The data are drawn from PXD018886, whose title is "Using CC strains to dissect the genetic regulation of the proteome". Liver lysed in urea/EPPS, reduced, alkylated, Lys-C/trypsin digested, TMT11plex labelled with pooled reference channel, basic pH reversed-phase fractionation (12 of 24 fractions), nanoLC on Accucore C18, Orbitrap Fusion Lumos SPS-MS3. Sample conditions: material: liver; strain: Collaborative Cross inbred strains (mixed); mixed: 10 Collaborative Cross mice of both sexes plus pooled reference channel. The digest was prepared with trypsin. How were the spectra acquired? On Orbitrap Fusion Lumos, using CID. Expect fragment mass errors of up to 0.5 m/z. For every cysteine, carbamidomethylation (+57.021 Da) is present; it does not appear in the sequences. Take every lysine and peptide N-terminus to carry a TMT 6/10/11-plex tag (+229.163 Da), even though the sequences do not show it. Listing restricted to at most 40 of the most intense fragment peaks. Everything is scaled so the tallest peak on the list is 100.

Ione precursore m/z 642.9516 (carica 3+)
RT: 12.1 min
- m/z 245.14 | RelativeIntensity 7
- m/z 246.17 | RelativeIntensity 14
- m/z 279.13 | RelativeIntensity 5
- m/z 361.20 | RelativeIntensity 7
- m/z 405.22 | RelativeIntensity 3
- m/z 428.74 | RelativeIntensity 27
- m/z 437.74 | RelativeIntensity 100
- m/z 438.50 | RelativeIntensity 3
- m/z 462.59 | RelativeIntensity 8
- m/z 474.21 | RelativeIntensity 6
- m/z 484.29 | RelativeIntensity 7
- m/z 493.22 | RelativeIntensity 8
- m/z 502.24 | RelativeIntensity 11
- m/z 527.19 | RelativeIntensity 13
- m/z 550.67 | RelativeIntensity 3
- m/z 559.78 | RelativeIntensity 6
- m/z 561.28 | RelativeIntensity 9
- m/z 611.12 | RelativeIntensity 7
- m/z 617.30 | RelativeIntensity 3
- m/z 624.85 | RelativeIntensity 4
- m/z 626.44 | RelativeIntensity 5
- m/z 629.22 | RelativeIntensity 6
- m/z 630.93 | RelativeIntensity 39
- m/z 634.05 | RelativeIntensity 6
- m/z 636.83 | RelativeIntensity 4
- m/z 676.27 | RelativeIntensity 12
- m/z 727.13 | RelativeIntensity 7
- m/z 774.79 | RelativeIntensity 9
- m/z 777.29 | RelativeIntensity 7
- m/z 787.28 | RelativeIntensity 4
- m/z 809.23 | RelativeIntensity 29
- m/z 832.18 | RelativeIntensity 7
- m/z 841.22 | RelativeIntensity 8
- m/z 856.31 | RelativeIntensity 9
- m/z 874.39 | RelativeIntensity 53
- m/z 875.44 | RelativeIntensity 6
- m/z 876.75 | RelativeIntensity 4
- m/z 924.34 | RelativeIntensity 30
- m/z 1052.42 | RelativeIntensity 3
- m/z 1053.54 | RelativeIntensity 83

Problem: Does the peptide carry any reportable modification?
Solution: Nope.

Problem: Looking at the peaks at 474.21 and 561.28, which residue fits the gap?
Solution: The spacing comes out at 87.07. That corresponds to serine (S), residue mass 87.03.

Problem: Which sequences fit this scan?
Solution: {"ADDDYDEPTDSLDAR": 0.99}

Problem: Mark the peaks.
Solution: y8++ 437.74 | b7 1053.54 | y8 874.39 | b6 924.34 | b5 809.23 | y8-H2O++ 428.74 | y2 246.17 | b7++ 527.19 | y6 676.27 | y9++ 502.24 | y8-H2O 856.31 | b12-H2O++ 774.79 | y5 561.28 | y9-H2O++ 493.22 | b13++ 841.22 | y3 361.20 | y7 777.29 | y8 13C 875.44 | y10++ 559.78 | y4 474.21 | b9++ 626.44 | b14++ 876.75 | y10-H2O++ 550.67 | b9-H2O++ 617.30